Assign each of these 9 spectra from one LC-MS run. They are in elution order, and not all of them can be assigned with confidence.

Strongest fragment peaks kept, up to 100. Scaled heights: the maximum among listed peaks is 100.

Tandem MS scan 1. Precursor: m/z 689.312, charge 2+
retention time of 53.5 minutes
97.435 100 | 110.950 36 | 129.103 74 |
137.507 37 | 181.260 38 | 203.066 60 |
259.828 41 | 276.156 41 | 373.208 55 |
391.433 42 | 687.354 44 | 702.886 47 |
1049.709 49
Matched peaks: [(276.156, "y2"), (373.208, "y3"), (687.354, "y7"), (203.066, "b2"), (129.103, "y1-H2O")]
Leading candidate: SDASSDQGAVSPEK
Conf.: leaning

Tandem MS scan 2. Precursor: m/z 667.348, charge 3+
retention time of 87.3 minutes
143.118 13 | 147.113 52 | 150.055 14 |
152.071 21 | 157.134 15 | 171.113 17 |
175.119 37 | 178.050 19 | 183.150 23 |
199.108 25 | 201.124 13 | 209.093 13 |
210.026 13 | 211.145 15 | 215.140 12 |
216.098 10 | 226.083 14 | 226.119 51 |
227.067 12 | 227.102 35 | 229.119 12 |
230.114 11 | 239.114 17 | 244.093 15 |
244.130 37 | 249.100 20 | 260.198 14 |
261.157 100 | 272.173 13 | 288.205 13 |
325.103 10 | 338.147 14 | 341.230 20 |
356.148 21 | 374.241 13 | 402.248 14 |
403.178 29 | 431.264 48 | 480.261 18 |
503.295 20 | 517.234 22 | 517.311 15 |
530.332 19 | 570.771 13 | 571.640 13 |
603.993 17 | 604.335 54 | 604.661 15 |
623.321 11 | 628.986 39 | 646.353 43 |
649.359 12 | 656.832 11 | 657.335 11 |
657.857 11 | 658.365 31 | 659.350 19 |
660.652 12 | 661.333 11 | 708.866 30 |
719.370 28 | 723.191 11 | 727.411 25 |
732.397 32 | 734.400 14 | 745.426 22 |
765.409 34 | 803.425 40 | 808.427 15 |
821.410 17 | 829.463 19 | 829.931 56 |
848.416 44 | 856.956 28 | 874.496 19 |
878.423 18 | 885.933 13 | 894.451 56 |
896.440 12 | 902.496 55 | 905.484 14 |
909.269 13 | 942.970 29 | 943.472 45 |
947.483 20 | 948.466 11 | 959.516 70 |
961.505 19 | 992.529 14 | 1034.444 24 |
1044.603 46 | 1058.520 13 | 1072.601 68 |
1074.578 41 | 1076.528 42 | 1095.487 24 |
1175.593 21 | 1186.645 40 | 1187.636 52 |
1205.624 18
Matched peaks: nothing assigned
Leading candidate: no confident match
A peptide near this m/z would explain some peaks: QDLEAEHVEVEDTTLNR, 3+, precursor 666.65. Ions: y1 175.119, b2 244.093, y3 402.248, y4 503.295, y6 719.370, y7 848.416, y8 947.483, y9 1076.528, y10 1175.593

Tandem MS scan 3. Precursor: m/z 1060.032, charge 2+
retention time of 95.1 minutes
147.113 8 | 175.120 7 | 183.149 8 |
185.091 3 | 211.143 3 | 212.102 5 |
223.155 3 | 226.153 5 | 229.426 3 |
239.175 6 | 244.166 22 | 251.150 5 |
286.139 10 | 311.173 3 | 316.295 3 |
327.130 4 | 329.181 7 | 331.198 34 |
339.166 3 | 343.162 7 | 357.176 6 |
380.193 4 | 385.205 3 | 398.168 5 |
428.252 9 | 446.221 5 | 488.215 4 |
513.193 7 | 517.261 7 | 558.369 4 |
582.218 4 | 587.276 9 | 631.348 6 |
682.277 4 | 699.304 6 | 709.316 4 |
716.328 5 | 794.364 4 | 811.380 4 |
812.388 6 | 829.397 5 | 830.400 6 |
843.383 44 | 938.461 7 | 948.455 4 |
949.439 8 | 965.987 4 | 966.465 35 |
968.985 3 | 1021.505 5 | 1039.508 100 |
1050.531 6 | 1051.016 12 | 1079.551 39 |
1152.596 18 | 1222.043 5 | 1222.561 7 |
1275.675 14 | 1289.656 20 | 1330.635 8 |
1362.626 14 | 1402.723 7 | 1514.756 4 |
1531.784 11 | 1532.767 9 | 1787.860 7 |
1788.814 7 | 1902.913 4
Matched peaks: nothing assigned
Leading candidate: unassigned

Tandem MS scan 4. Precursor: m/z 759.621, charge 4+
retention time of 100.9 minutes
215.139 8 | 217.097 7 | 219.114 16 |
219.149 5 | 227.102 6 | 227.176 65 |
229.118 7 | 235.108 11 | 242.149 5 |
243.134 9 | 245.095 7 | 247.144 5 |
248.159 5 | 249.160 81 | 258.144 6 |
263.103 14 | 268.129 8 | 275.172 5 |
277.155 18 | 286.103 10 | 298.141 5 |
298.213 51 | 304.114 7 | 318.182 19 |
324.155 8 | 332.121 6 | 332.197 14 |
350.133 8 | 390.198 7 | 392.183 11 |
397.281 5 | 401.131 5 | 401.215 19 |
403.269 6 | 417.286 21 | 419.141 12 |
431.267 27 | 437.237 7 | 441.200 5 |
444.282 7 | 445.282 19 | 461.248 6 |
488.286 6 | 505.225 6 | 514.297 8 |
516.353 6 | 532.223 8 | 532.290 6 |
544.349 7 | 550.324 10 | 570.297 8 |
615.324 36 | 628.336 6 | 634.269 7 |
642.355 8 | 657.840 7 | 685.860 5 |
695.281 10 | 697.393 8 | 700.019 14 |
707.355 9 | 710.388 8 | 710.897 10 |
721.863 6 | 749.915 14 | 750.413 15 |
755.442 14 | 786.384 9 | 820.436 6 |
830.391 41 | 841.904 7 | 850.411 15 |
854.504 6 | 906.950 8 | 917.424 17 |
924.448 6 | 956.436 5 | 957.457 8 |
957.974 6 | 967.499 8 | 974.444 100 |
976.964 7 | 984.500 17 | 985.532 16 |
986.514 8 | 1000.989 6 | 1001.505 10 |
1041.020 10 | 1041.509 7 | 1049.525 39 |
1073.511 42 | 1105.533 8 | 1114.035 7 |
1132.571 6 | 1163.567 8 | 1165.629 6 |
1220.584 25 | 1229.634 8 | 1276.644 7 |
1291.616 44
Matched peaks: nothing assigned
Leading candidate: not identified

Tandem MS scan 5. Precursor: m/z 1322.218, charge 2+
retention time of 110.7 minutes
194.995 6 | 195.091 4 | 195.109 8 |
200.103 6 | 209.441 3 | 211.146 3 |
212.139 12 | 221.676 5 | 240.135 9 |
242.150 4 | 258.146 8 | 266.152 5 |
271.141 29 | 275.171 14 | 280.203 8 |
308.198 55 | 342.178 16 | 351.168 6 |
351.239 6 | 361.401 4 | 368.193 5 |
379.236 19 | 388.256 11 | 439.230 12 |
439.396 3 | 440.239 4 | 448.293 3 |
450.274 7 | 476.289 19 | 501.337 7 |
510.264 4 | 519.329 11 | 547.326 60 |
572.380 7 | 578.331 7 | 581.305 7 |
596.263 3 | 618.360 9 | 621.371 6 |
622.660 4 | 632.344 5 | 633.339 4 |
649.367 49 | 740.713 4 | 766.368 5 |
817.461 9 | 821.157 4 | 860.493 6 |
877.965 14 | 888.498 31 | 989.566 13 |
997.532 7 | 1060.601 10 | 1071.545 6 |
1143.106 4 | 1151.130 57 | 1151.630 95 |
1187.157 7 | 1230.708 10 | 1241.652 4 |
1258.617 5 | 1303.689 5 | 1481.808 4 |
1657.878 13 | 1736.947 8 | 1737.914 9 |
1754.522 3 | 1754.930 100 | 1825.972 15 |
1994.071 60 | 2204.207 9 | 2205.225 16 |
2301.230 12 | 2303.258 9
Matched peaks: nothing assigned
Leading candidate: unknown

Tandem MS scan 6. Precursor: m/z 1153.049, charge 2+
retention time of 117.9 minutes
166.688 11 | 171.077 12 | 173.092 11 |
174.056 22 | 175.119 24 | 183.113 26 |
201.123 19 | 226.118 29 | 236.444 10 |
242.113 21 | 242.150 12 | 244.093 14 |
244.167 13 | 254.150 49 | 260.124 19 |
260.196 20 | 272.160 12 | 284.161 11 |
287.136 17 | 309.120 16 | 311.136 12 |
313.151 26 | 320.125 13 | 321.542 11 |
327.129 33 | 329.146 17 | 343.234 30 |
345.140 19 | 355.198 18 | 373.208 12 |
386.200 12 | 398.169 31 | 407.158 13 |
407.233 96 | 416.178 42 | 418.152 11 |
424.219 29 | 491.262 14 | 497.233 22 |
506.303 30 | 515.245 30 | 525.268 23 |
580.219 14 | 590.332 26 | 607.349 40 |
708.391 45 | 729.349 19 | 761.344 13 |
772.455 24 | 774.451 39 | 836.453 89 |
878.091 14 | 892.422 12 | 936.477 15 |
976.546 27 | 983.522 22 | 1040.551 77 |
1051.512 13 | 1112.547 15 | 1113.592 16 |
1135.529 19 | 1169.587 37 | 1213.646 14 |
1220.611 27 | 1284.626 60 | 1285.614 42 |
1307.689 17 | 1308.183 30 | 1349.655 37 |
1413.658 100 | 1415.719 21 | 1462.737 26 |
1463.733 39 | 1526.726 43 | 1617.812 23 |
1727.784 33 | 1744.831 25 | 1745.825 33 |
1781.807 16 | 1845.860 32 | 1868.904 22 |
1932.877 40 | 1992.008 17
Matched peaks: nothing assigned
Leading candidate: not identified

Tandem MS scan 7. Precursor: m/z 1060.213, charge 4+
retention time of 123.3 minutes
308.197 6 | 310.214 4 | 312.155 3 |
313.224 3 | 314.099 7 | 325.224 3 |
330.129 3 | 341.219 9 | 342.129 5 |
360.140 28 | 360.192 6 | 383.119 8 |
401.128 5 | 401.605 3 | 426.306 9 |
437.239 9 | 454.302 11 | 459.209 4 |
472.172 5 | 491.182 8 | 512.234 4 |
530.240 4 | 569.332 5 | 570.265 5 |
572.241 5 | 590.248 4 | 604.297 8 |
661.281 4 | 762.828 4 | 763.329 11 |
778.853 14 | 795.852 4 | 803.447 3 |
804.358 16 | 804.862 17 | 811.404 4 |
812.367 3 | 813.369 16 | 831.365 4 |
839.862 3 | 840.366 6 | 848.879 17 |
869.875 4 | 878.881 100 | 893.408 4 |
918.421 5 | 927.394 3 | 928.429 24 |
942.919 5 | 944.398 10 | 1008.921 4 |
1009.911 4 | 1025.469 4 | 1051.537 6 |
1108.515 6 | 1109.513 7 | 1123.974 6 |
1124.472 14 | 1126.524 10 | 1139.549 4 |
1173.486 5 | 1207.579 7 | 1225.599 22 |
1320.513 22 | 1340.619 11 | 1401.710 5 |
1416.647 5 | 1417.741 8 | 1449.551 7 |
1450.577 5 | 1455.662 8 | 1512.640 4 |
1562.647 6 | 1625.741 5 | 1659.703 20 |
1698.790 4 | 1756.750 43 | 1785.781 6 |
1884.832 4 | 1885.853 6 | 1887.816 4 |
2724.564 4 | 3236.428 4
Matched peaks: nothing assigned
Leading candidate: unassigned

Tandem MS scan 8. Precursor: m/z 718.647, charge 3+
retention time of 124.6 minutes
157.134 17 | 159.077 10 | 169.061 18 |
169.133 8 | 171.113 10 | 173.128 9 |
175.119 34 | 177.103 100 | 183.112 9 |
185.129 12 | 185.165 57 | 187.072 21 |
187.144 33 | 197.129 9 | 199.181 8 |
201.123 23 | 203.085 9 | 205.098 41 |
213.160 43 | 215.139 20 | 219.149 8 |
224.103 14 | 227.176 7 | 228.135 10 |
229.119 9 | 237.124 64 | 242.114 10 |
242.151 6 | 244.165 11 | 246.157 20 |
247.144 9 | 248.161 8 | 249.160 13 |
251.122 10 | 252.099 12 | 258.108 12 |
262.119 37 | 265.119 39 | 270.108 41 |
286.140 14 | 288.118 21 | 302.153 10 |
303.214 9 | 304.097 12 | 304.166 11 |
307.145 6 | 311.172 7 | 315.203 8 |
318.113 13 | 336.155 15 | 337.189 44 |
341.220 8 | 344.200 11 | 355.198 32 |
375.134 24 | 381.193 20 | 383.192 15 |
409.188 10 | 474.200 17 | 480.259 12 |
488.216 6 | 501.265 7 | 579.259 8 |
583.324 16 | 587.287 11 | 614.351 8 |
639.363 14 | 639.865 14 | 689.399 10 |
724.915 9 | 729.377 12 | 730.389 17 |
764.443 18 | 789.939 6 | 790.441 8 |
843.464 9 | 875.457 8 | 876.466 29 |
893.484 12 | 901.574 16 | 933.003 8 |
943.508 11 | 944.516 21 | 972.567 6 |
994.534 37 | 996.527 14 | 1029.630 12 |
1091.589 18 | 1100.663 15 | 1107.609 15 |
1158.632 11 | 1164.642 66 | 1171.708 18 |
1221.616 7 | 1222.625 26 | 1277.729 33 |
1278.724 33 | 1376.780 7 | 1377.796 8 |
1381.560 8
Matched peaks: nothing assigned
Leading candidate: unknown
A peptide near this m/z would explain some peaks: EGTIGDMAVLGITESFQVKR, 3+, precursor 717.71. Ions: y1 175.119, b2 187.072, b3 288.118, y2 303.214, y6 764.443, y7 893.484, y8 994.534, y9 1107.609, y10 1164.642, y11 1277.729

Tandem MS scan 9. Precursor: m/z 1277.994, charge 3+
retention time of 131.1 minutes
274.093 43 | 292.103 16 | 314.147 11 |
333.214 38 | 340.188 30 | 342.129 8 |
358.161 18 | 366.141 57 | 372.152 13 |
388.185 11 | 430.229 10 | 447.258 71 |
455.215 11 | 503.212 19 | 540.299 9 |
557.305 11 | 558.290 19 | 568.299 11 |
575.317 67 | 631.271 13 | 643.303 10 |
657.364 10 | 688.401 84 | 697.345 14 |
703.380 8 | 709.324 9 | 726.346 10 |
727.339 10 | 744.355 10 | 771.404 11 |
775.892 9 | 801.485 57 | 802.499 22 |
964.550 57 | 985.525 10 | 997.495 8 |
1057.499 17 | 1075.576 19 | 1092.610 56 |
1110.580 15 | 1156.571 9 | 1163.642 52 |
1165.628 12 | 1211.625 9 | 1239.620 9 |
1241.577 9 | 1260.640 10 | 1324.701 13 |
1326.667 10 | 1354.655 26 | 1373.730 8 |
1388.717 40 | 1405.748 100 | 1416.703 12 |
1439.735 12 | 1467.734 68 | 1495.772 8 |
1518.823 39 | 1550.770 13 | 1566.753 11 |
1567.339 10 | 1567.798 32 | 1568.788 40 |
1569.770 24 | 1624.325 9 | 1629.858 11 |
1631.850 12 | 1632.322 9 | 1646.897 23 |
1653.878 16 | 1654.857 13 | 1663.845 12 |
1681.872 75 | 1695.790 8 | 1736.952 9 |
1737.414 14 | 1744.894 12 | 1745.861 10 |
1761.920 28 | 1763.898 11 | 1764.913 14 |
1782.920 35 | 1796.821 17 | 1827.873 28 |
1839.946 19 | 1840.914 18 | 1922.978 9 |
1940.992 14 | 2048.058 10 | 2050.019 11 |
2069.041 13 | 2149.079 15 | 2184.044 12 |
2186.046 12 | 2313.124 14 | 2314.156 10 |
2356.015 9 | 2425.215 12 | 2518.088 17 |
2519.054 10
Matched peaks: nothing assigned
Leading candidate: none found

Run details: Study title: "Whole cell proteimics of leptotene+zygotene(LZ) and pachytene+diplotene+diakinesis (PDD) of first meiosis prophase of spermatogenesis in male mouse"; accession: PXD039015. Derived from Mus musculus. FACS-sorted germ cells lysed in 5% SDS, reduced, alkylated, trypsin digested on S-Trap, StageTip desalted; nanoLC C18 120-min gradient, Q Exactive Plus data-dependent HCD top15, label-free quantification. The protease used was trypsin. Instrument = Q Exactive Plus; fragmentation = HCD.